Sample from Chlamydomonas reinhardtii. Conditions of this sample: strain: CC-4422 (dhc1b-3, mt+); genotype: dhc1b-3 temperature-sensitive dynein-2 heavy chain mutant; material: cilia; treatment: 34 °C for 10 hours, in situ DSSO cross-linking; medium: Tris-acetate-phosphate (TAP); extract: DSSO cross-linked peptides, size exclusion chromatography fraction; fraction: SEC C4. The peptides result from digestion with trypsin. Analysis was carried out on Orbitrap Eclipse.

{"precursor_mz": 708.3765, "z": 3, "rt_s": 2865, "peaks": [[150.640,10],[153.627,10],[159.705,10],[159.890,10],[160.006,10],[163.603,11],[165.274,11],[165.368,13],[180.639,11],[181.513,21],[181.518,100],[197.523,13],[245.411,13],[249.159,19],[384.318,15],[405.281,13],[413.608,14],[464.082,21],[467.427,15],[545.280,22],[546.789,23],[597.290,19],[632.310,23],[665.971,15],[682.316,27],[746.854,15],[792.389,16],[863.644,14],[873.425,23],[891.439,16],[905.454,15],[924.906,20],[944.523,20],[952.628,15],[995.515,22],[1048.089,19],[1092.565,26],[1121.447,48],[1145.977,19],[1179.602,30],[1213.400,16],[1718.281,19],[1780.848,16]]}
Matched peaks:
546.79 y10(2+)
682.32 y6
944.52 b8
995.52 y9
1092.57 y10
1179.60 y11
Peptide: C[+57.0215]KKSDIIVSPSILSADFSR (low, 60%)
Observed mass: 2122.108 Da